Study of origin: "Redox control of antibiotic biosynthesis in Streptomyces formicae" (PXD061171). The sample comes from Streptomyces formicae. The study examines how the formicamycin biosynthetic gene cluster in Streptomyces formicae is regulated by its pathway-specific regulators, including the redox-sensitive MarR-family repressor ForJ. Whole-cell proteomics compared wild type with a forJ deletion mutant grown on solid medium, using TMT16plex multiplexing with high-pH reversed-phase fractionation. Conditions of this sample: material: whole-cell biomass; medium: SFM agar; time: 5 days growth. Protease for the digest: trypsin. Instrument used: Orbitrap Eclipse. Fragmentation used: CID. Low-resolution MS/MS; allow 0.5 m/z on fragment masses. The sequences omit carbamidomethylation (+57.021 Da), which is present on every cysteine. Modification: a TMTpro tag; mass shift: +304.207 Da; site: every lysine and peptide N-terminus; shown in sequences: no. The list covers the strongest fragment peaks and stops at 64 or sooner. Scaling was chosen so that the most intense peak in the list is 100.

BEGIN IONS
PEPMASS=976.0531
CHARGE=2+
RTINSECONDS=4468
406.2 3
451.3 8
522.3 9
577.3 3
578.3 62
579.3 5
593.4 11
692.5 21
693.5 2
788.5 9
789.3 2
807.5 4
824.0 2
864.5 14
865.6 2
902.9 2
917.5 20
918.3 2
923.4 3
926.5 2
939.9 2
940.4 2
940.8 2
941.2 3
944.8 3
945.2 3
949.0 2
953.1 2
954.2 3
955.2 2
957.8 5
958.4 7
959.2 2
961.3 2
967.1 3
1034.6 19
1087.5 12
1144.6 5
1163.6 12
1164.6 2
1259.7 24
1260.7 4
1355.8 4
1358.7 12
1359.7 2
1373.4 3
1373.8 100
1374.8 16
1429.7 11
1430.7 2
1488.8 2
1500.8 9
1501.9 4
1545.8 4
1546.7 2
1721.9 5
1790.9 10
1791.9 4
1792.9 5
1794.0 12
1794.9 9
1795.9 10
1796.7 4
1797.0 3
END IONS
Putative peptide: TGDPIEGLGDVAAK
Conf.: 99%
PTMs: only the fixed ones
Formula: C73[13C]14H145N17[15N]4O28
Calculated monoisotopic mass: 1950.0919 Da
Matched intensity: 78%
Backbone bonds with an ion: 11 of 13
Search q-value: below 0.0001
Protein match: Phosphoribosylamine--glycine ligase (purD, A0A291QBS9)
Protein positions: 384-397
Precursor neutral mass: 1950.092 Da
Explained peaks:
1373.8	y11
578.3	b3
1259.7	b10
692.5	y4
917.5	b6
1034.6	y8
1374.8	y11 iso1
864.5	y6
1358.7	b11
1087.5	b8
1163.6	y9
593.4	y3
1429.7	b12
1500.8	b13
522.3	y2
788.5	b5
451.3	y1
1144.6	b9
579.3	b3 iso1
1545.8	y13
1355.8	y11-H2O
1260.7	b10 iso1
807.5	y5
1501.9	b13 iso1
406.2	b1
967.1	prec-H2O(2+)
918.3	b6 iso1
1359.7	b11 iso1
1430.7	b12 iso1
1164.6	y9 iso1
693.5	y4 iso1
865.6	y6 iso1
1546.7	y13 iso1
1488.8	y12